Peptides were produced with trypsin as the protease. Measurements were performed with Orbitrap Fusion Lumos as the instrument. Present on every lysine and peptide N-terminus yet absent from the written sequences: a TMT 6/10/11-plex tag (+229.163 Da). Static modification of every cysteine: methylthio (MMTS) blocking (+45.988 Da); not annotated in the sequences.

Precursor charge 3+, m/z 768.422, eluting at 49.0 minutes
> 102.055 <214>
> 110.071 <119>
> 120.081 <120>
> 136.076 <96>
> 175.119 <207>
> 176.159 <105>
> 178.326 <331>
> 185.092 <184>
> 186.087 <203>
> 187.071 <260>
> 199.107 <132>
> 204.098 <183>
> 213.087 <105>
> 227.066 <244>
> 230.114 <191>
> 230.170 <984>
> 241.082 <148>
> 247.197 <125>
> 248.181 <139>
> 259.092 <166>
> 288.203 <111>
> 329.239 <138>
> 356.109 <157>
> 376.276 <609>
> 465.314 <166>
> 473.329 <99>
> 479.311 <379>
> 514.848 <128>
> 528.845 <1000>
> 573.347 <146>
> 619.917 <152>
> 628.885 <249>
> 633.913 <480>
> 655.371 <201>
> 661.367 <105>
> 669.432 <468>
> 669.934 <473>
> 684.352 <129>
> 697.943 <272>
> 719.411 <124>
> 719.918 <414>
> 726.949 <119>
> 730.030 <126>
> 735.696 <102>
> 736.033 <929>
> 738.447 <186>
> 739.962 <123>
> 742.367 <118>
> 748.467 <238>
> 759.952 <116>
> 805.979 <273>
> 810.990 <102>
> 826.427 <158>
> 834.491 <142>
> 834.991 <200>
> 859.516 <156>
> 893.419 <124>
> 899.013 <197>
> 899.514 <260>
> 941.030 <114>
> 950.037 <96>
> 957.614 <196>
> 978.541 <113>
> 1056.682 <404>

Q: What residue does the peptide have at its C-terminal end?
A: Residue: glycine (G).

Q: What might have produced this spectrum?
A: VDKGVVPLAGTDGETTTQG
Reliability: very high, 99%
Runners-up: nothing close

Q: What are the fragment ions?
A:
- 204.098: y2
- 329.239: b1
- 957.614: b5
- 479.311: b5^2
- 1056.682: b6
- 528.845: b6^2
- 633.913: b8^2
- 669.432: b9^2
- 697.943: b10^2
- 748.467: b11^2
- 805.979: b12^2
- 834.491: b13^2
- 899.013: b14^2
- 186.087: y2-H2O
- 187.071: y2-NH3
- 941.030: b15-NH3^2
- 230.114: internal AGT
- 102.055: E immonium
- 230.170: intact tag
- 669.934: b9^2 isotope
- 834.991: b13^2 isotope
- 899.514: b14^2 isotope

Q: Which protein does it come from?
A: Fructose-bisphosphate aldolase C (Aldoc, P05063), residues 109 to 127.